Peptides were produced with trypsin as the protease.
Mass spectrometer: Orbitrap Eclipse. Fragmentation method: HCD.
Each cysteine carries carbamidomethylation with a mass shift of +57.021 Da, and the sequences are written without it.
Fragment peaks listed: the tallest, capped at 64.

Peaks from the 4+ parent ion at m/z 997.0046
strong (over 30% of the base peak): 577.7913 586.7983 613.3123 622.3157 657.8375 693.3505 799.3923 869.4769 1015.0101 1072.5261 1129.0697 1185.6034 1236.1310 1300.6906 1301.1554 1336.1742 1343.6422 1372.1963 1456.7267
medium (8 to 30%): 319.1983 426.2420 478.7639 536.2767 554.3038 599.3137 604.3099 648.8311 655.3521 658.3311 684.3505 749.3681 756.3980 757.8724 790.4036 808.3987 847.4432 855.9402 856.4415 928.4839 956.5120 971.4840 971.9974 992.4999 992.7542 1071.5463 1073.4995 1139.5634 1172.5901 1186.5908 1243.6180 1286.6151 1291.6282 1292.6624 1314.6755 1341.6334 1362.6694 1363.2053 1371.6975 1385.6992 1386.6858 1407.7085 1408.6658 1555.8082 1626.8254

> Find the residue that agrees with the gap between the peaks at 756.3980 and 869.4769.
The match is leucine or isoleucine (L/I): gap 113.0789, residue mass 113.0841.

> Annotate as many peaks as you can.
319.1983 = y3 | 426.2420 = b9-H2O++ | 478.7639 = b10++ | 536.2767 = b11++ | 554.3038 = b6 | 577.7913 = b12-H2O++ | 586.7983 = b12++ | 613.3123 = b13-H2O++ | 622.3157 = b13++ | 648.8311 = b14-H2O++ | 655.3521 = b7 | 657.8375 = b14++ | 684.3505 = b15-H2O++ | 693.3505 = b15++ | 749.3681 = y7 | 756.3980 = b8 | 757.8724 = b16++ | 799.3923 = b17-H2O++ | 808.3987 = b17++ | 855.9402 = b18-H2O++ | 856.4415 = b18-NH3++ | 869.4769 = b9 | 956.5120 = b10 | 971.4840 = y18++ | 992.4999 = y9 | 992.7542 = precursor-NH3++++ | 1015.0101 = y19++ | 1071.5463 = b11 | 1072.5261 = y20++ | 1129.0697 = y21++ | 1139.5634 = y10 | 1172.5901 = b12 | 1185.6034 = y22++ | 1236.1310 = y23++ | 1243.6180 = b13 | 1286.6151 = y11 | 1291.6282 = y24-H2O++ | 1314.6755 = b14 | 1336.1742 = y25++ | 1343.6422 = y12 | 1362.6694 = y26-H2O++ | 1371.6975 = y26++ | 1372.1963 = y26++ 13C | 1385.6992 = b15 | 1456.7267 = y13 | 1555.8082 = y14 | 1626.8254 = y15

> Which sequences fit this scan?
RTGPAATTLSDTAAAETLIDSSEVAVIGFFKDVESDTAK (prob. 0.99)

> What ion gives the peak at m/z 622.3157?
Ion: b13++. m/z: 622.3157. Corresponds to the first 13 residues (RTGPAATTLSDTA), charge 2+.

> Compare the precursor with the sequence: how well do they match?
Compared with the calculated m/z (997.0036), the error amounts to +1.0 ppm.

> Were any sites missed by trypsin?
2 left uncut: after R1 and K31.

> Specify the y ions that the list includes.
y3, y7, y9, y10, y11, y12, y13, y14, y15, y18, y19, y20, y21, y22, y23, y25 and y26.